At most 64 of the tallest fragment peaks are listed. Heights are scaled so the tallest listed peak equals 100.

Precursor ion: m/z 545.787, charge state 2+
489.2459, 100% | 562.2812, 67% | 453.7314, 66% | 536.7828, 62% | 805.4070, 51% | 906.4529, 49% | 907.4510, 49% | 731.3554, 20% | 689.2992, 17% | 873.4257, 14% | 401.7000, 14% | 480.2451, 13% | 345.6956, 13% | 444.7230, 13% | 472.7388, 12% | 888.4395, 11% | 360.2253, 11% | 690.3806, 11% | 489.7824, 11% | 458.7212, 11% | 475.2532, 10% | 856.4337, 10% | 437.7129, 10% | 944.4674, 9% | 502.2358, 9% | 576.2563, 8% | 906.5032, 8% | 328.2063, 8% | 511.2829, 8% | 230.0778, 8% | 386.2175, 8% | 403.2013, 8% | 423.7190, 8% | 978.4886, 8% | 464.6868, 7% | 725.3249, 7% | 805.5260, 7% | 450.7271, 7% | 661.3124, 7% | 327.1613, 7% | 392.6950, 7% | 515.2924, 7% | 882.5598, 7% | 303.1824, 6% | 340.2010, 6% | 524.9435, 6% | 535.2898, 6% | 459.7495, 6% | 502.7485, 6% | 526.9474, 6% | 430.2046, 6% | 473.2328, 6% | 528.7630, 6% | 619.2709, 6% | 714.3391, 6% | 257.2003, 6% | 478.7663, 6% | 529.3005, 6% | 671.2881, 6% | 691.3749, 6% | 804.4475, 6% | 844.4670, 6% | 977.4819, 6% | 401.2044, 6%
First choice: LATDKSDAAAK
Match confidence: 0.99
Elemental formula: C45H79N13O18 | Calculated monoisotopic mass: 1089.5666 Da | Intensity explained: 70% | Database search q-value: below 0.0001 | Measured neutral mass: 1089.559 Da | Residues the ladder does not order: none
Matched peaks: [(345.6956, "y7 2+"), (360.2253, "y4"), (392.6950, "b8-H2O 2+"), (401.2044, "b4"), (401.7000, "b8 2+"), (403.2013, "y8 2+"), (444.7230, "y9-H2O 2+"), (453.7314, "y9 2+"), (472.7388, "b10 2+"), (475.2532, "y5"), (480.2451, "y10-H2O 2+"), (489.2459, "y10 2+"), (511.2829, "b5-H2O"), (529.3005, "b5"), (536.7828, "prec-H2O 2+"), (562.2812, "y6"), (690.3806, "y7"), (714.3391, "b7-NH3"), (731.3554, "b7"), (805.4070, "y8"), (873.4257, "b9"), (888.4395, "y9-H2O"), (906.4529, "y9"), (907.4510, "y9 isotope"), (944.4674, "b10"), (977.4819, "y10")]

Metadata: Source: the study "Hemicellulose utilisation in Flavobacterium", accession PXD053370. The origin of the sample is Flavobacterium sp. F52. The sample: strain: DSM2064 (UW101); material: whole cells; medium: minimal A medium with glucose. Proteolysis was carried out with trypsin. Acquired on Orbitrap Fusion.